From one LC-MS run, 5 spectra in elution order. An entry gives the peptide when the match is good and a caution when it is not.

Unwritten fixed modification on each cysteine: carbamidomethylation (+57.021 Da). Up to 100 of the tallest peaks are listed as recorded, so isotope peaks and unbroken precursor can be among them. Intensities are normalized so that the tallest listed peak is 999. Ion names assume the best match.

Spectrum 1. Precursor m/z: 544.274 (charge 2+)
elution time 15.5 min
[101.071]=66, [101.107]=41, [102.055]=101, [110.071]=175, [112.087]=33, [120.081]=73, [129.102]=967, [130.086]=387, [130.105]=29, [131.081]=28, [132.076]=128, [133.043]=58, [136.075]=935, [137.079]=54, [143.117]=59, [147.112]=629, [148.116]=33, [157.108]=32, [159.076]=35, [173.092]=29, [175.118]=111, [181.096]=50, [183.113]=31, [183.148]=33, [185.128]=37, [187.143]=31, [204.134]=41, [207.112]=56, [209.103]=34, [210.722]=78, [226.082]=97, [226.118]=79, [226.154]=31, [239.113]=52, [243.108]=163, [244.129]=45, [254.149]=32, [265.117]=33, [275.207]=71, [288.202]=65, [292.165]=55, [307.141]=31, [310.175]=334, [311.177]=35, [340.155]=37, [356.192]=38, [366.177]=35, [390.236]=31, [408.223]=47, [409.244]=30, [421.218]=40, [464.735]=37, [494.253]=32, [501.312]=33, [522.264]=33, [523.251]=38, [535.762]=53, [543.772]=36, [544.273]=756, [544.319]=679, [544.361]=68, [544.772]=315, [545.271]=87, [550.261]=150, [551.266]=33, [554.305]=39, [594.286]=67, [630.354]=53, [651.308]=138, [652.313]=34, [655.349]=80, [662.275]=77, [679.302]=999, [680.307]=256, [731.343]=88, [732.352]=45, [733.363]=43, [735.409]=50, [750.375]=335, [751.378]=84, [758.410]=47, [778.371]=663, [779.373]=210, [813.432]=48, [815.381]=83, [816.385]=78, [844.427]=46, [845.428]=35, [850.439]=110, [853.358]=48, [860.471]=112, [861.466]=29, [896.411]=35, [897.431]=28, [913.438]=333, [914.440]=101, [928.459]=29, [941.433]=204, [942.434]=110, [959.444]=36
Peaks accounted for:
| m/z | ion |
|---|---|
| 147.112 | y1 |
| 408.223 | y3 |
| 523.251 | y4 |
| 594.286 | y5 |
| 731.343 | y6 |
| 366.177 | y6^2 |
| 844.427 | y7 |
| 243.108 | b2 |
| 356.192 | b3 |
| 129.102 | y1-H2O |
| 130.086 | y1-NH3 |
| 244.129 | y2-NH3 |
| 226.082 | b2-NH3 |
| 543.772 | precursor^2 |
| 101.071 | imm Q |
| 101.107 | imm K |
| 110.071 | imm H |
| 120.081 | imm F |
| 130.105 | y1-H2O+i |
| 148.116 | y1+i |
| 544.273 | precursor^2+i |
| 544.772 | precursor^2+2i |
| 545.271 | precursor^2+3i |
| 732.352 | y6+i |
| 845.428 | y7+i |
Best candidate: NQIHADFNK via the M+1 peak
Confidence: very high, 99%
Calculated mass: 1085.5254 Da; Protein: Uncharacterized protein LOC116305247 (LOC116305247, A0A6P8IUJ8); Observed mass: 1086.533 Da (M+1 peak)

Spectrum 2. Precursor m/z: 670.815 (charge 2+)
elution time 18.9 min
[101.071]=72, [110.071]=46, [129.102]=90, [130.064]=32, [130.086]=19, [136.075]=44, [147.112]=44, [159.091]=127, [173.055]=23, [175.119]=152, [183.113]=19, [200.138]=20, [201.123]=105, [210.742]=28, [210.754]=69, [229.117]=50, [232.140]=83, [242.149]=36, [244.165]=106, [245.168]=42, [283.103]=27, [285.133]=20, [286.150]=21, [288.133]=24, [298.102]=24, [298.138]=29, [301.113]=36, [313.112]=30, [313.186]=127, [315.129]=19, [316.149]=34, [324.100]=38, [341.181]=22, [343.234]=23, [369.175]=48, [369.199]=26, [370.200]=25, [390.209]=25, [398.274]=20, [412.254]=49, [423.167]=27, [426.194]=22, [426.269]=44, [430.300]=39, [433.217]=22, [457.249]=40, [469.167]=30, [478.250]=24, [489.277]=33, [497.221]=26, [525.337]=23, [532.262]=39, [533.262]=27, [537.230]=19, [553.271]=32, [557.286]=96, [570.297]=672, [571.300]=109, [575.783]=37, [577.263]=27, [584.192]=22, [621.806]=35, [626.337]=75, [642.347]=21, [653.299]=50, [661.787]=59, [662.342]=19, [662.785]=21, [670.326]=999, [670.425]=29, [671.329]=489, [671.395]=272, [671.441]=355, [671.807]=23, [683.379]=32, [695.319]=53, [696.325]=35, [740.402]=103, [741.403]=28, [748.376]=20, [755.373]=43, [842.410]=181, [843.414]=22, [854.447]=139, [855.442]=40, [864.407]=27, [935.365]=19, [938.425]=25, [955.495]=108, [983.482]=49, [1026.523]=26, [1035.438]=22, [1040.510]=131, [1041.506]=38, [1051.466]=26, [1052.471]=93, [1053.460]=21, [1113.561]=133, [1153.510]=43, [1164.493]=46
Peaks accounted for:
| m/z | ion |
|---|---|
| 175.119 | y1 |
| 232.140 | y2 |
| 457.249 | y5 |
| 570.297 | y6 |
| 683.379 | y7 |
| 740.402 | y8 |
| 854.447 | y9 |
| 983.482 | y10 |
| 1040.510 | y11 |
| 173.055 | b2 |
| 301.113 | b3 |
| 286.150 | y3-NH3 |
| 553.271 | y6-NH3 |
| 575.783 | y12-H2O^2 |
| 283.103 | b3-H2O |
| 469.167 | b5-H2O |
| 584.192 | b6-NH3 |
| 315.129 | internal QGE |
| 341.181 | internal GLP(ox)G |
| 101.071 | imm Q |
| 571.300 | y6+i |
| 741.403 | y8+i |
| 1041.506 | y11+i |
Best candidate: GDQGENGLP(ox)GPAGR
Confidence: moderate, 75%
Observed mass: 1339.615 Da

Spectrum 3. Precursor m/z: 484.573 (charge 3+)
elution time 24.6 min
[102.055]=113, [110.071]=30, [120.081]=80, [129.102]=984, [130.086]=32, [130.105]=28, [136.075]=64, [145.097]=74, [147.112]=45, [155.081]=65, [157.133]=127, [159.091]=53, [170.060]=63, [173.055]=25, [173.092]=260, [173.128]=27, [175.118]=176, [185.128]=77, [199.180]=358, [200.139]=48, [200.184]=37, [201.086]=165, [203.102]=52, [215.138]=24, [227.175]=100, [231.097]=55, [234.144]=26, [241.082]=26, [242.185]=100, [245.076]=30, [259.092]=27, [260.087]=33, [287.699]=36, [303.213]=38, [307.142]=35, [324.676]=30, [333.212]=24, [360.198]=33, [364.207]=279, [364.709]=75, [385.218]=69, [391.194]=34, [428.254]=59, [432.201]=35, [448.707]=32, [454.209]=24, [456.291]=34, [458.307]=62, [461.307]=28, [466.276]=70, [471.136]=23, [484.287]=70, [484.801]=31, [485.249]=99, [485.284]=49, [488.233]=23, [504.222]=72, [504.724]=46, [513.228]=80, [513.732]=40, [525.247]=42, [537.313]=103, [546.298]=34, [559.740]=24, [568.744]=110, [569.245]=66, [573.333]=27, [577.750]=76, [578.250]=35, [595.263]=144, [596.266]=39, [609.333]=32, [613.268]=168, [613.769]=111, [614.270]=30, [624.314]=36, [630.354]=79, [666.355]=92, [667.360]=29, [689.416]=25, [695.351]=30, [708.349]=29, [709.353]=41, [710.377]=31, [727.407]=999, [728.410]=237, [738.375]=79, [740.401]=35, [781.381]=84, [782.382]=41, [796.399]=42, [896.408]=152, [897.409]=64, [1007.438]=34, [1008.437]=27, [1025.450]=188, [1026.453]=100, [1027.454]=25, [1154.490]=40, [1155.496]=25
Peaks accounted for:
| m/z | ion |
|---|---|
| 175.118 | y1 |
| 303.213 | y2 |
| 466.276 | y3 |
| 666.355 | y5 |
| 781.381 | y6 |
| 391.194 | y6^2 |
| 896.408 | y7 |
| 448.707 | y7^2 |
| 1025.450 | y8 |
| 513.228 | y8^2 |
| 1154.490 | y9 |
| 577.750 | y9^2 |
| 613.268 | y10^2 |
| 227.175 | b2 |
| 324.676 | y5-H2O^2 |
| 1007.438 | y8-H2O |
| 504.222 | y8-H2O^2 |
| 568.744 | y9-H2O^2 |
| 199.180 | a2 |
| 102.055 | imm E |
| 136.075 | imm Y |
| 200.184 | a2+i |
| 504.724 | y8-H2O^2+i |
| 513.732 | y8^2+i |
| 569.245 | y9-H2O^2+i |
| 578.250 | y9^2+i |
| 613.769 | y10^2+i |
| 614.270 | y10^2+2i |
| 667.360 | y5+i |
| 782.382 | y6+i |
| 897.409 | y7+i |
| 1008.437 | y8-H2O+i |
| 1026.453 | y8+i |
| 1027.454 | y8+2i |
| 1155.496 | y9+i |
Best candidate: LLAEEDDE(me)GYKR
Confidence: very low, 35%
Observed mass: 1450.697 Da

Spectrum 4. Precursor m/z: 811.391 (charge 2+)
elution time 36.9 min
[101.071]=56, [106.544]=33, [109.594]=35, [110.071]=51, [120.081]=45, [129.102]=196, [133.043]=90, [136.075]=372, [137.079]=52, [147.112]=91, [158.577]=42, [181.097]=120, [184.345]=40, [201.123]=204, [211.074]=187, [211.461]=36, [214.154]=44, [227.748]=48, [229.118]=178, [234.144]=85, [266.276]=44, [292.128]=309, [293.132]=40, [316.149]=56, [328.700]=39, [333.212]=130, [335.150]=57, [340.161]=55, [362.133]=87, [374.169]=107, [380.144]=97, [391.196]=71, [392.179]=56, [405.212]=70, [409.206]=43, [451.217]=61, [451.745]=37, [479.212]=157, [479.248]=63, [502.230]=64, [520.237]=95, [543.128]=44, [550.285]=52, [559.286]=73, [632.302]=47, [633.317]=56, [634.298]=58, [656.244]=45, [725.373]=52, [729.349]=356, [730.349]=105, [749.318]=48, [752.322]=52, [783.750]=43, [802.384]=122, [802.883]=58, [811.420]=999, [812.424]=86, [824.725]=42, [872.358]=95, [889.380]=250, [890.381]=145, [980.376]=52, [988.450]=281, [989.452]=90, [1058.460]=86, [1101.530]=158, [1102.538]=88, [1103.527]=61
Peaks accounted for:
| m/z | ion |
|---|---|
| 147.112 | y1 |
| 632.302 | y5 |
| 729.349 | y6 |
| 889.380 | y7 |
| 988.450 | y8 |
| 1101.530 | y9 |
| 229.118 | b2 |
| 392.179 | b3 |
| 520.237 | b4 |
| 633.317 | b5 |
| 1103.527 | b9 |
| 129.102 | y1-H2O |
| 872.358 | y7-NH3 |
| 374.169 | b3-H2O |
| 502.230 | b4-H2O |
| 201.123 | a2 |
| 292.128 | internal YQ |
| 340.161 | internal PNQ |
| 391.196 | internal VYQ |
| 405.212 | internal YQI |
| 101.071 | imm Q |
| 133.043 | imm C(cam) |
| 136.075 | imm Y |
| 137.079 | imm Y+i |
| 293.132 | internal YQ+i |
| 730.349 | y6+i |
| 890.381 | y7+i |
| 989.452 | y8+i |
| 1102.538 | y9+i |
Best candidate: EVYQIVCPNQENK via the M+1 peak
Confidence: very high, 99%
Calculated mass: 1619.7614 Da; Protein: Sorting nexin-8-like (LOC116302372, A0A6P8IL34); Observed mass: 1620.767 Da (M+1 peak)

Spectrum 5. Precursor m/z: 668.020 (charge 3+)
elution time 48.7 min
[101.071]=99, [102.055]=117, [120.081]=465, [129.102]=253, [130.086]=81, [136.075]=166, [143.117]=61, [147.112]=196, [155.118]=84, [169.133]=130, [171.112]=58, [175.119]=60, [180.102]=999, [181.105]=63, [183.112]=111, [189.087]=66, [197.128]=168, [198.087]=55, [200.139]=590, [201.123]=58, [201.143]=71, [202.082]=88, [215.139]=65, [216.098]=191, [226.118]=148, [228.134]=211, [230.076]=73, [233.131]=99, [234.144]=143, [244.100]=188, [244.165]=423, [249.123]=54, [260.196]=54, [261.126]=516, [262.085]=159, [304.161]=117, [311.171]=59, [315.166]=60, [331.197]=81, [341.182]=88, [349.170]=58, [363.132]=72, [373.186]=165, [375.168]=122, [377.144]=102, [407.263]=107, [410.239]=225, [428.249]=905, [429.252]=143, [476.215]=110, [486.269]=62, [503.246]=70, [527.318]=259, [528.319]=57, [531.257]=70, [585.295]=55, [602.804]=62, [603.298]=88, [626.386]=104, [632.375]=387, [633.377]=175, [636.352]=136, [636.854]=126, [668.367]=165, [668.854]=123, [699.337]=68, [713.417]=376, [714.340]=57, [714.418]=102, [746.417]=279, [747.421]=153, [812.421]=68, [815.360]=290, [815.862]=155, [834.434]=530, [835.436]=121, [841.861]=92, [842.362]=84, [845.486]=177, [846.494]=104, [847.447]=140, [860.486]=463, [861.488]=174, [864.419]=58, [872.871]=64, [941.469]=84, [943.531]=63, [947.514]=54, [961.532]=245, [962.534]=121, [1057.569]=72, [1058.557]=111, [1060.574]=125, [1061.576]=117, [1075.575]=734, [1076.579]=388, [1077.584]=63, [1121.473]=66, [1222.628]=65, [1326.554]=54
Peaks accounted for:
| m/z | ion |
|---|---|
| 147.112 | y1 |
| 260.196 | y2 |
| 407.263 | y3 |
| 632.375 | y5 |
| 746.417 | y6 |
| 845.486 | y7 |
| 1060.574 | y9 |
| 228.134 | b2 |
| 585.295 | b5 |
| 699.337 | b6 |
| 812.421 | b7 |
| 941.469 | b8 |
| 129.102 | y1-H2O |
| 130.086 | y1-NH3 |
| 200.139 | a2 |
| 101.071 | imm Q |
| 102.055 | imm E |
| 120.081 | imm F |
| 201.143 | a2+i |
| 633.377 | y5+i |
| 747.421 | y6+i |
| 846.494 | y7+i |
| 1061.576 | y9+i |
Best candidate: NLNDKNLESQVNPQFLK via the M+1 peak
Confidence: very high, 99%
Calculated mass: 2000.0327 Da; Protein: Guanylate-binding protein 2-like (LOC116308679, A0A6P8JF70); Observed mass: 2001.038 Da (M+1 peak)

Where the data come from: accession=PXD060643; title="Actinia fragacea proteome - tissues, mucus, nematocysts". Species of origin: Actinia fragacea. Sample details: material: nematocysts; extract: SDT buffer protein extract, trypsin digest. Proteins were subjected to digestion with trypsin. These spectra were measured on Q Exactive HF.